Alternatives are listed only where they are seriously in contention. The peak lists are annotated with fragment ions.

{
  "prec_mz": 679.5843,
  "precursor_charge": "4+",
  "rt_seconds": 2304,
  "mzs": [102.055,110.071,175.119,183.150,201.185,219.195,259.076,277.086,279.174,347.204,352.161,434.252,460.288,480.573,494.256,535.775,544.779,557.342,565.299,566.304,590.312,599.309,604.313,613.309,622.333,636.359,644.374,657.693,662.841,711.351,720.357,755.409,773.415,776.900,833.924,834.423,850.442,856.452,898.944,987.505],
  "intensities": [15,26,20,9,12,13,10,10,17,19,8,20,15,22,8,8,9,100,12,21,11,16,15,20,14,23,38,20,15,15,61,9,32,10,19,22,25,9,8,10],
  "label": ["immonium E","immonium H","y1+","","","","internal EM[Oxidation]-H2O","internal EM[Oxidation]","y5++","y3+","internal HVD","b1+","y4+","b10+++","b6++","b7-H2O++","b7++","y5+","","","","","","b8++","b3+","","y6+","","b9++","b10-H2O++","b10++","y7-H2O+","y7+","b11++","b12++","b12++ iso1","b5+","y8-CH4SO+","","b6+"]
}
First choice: [iTRAQ8plex]-ESTVEHTHVDINEM[Oxidation]ESPLATR (near certain, 99%)
Mods: an iTRAQ 8-plex tag on the N-terminus and oxidation on M14
Monoisotopic mass: 2714.3124 Da
Mass error: -1.6 ppm
Bond coverage: 16 of 20
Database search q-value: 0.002
Protein: Cytosolic purine 5'-nucleotidase (Nt5c2, D3ZMY7)
Location: 487-507
Measured neutral mass: 2714.308 Da
Order taken from the database: S2-T3, V4-E5, E13-M14, A19-T20

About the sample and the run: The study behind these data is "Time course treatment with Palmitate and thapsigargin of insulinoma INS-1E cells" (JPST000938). The analysed material came from Rattus rattus. Peptides were generated by digestion with trypsin. Instrument and fragmentation method: LTQ Orbitrap Velos, HCD.